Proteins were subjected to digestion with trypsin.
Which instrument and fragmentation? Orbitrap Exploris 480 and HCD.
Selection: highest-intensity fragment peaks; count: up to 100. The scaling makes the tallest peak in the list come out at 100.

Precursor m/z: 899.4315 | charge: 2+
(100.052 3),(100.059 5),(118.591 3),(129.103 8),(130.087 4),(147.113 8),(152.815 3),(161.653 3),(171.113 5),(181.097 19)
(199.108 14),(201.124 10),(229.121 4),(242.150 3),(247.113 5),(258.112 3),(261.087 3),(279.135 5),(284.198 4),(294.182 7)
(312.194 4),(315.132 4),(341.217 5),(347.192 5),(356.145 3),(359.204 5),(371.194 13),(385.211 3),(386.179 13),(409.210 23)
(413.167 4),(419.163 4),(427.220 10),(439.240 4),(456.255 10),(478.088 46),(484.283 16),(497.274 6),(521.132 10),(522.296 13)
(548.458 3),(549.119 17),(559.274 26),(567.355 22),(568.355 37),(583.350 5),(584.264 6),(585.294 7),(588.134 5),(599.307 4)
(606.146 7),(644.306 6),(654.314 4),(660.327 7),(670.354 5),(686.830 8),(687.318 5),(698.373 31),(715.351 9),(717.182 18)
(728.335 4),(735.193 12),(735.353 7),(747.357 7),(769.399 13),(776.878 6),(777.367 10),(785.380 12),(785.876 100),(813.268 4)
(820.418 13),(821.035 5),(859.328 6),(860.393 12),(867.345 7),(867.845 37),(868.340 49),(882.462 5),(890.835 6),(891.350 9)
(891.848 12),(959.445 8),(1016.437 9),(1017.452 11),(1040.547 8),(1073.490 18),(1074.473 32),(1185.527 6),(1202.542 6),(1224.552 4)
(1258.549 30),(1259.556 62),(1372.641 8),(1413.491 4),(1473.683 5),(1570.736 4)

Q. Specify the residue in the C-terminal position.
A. That is lysine (K).

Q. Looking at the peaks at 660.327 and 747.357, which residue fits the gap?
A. The match is serine (S): gap 87.030, residue mass 87.032.

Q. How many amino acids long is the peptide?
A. The peptide has 18 residues.

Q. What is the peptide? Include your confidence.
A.
#1 DLPTIGQGGPDSTPDAEK	99%

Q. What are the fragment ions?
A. 129.10: y1-H2O; 130.09: y1-NH3; 147.11: y1; 201.12: a2; 229.12: b2; 347.19: y3; 409.21: b4-H2O; 427.22: b4; 522.30: b5-H2O; 559.27: y5; 660.33: y6; 728.34: y15-NH3^2; 747.36: y7; 776.88: y16-NH3^2; 785.38: y16^2; 959.45: y9; 1016.44: y10; 1073.49: y11; 1258.55: y13

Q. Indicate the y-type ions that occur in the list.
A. y1, y3, y5, y6, y7, y9, y10, y11, y13 and y16.